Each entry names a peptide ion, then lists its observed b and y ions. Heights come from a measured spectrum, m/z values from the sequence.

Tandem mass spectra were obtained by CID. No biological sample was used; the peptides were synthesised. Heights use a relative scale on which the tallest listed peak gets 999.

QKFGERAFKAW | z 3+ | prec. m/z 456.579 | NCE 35
129.084 20 b_2^2+
205.097 160 y_1
231.129 10 b_4^2+
276.134 110 y_2
373.701 20 b_6^2+
389.722 170 y_6^2+
404.229 20 y_3
454.243 30 y_7^2+
482.754 689 y_8^2+
546.801 30 b_9^2+
551.298 40 y_4
556.288 999 y_9^2+
582.320 180 b_10^2+
590.293 20 b_5
620.335 30 y_10^2+
622.335 30 y_5
907.478 20 y_7